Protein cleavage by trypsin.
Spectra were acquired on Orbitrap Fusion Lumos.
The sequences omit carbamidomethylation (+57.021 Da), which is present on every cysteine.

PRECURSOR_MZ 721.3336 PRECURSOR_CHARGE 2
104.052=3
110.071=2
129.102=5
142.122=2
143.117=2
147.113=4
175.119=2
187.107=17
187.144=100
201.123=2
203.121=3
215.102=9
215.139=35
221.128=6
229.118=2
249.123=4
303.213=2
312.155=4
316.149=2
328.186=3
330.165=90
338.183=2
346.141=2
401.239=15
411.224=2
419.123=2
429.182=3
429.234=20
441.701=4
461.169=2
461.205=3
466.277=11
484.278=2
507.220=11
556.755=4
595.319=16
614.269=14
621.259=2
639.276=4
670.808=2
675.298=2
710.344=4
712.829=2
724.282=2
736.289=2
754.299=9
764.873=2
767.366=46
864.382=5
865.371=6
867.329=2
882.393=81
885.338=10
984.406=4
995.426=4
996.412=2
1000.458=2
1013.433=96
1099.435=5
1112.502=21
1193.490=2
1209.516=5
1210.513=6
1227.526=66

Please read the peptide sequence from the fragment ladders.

The precursor sits at m/z 721.3336 with charge 2+, so the neutral mass is 1440.653 Da.

With water plus a proton (19.018) as the starting point, the y ladder from the C-terminus reads:
y1 147.113: +128.095 = K
y2 303.213: +156.100 = R
y3 466.277: +163.064 = Y
y4 595.319: +129.042 = E
y5 710.344: +115.025 = D
y6 767.366: +57.022 = G
y7 882.393: +115.027 = perhaps D
y8 1013.433: +131.040 = M
y9 1112.502: +99.069 = V
y10 1227.526: +115.024 = D
Last y ion to MH+: 214.13 = a gap that may be L/I + T (this step gives no order)

Here is the b series, read from the N-terminus and starting from a proton (1.007):
b2 215.139: +214.132 = a gap that may be L/I + T (this step gives no order)
b3 330.165: +115.026 = D
b4 429.234: +99.069 = V
b6 675.298: +246.064 = a gap that may be D + M (this step gives no order)

These singly charged ions give only part of the sequence: [gap 214.132]DVM[gap 115.027]GDEYRK.

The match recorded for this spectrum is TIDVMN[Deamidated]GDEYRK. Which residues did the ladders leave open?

TI accounts for the 214.132 gap (calc. 214.132).
N[Deamidated] accounts for the 115.027 gap (calc. 115.027).
Total: 1440.655 Da calculated, 1440.653 Da from the precursor.

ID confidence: near certain, 99%
Annotation: M immonium at 104.052, y1-H2O+ at 129.102, y1+ at 147.113, int DV-CO at 187.107, a2+ at 187.144, int ID-CO at 201.123, int DV at 215.102, b2+ at 215.139, int ID at 229.118, y2+ at 303.213, b3-H2O+ at 312.155, int IDV at 328.186, b3+ at 330.165, int DVM at 346.141, a4+ at 401.239, b4-H2O+ at 411.224, int MN[Deamidated]GD at 419.123, b4+ at 429.234, y7++ at 441.701, int DVMN[Deamidated] at 461.169, y3+ at 466.277, y8++ at 507.220, y9++ at 556.755, y4+ at 595.319, y10++ at 614.269, b11-H2O++ at 639.276, y11++ at 670.808, b6+ at 675.298, y5+ at 710.344, y6+ at 767.366, y7-H2O+ at 864.382, y7-NH3+ at 865.371, y7+ at 882.393, y8-H2O+ at 995.426, y8-NH3+ at 996.412, y8+ at 1013.433, y9+ at 1112.502, y10-H2O+ at 1209.516, y10-NH3+ at 1210.513, y10+ at 1227.526